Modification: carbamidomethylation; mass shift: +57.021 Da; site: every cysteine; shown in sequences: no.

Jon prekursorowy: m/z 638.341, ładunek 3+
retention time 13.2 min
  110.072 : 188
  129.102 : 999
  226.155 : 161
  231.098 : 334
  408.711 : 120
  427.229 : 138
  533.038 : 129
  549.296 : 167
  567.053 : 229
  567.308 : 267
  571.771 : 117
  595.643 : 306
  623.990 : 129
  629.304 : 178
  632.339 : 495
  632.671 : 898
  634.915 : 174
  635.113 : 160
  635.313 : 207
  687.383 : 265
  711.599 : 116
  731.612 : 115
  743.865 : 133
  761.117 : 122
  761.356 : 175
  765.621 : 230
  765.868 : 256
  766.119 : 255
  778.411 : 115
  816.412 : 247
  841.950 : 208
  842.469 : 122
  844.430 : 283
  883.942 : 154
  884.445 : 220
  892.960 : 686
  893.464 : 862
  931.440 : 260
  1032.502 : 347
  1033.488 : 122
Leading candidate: KPSNKVVQTDETARKPD - firm, 99%
Formula: C80H137N25O29; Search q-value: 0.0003; Protein's organism: Homo sapiens; Measured neutral mass: 1912.001 Da; Termini: one end was not made by the enzyme
Annotated peaks:
mz,ion
231.098,y(2)
687.383,y(6)
816.412,y(7)
408.711,y(7)^2
931.440,y(8)
1032.502,y(9)
844.430,y(15)^2
892.960,y(16)^2
595.643,y(16)^3
226.155,b(2)
427.229,b(4)
549.296,b(10)^2
841.950,b(15)^2
571.771,y(10)-H2O^2
883.942,y(16)-H2O^2
884.445,y(16)-NH3^2
632.339,p-H2O^3
632.671,p-NH3^3
893.464,y(16)^2+i

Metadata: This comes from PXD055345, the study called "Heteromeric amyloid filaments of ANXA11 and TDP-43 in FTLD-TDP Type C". Organism: Homo sapiens. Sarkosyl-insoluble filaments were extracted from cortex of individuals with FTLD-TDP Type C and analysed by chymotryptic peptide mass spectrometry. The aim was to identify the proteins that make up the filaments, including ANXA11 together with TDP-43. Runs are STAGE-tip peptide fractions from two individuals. Peptides were produced with chymotrypsin as the protease. Setup: Q Exactive Plus, HCD.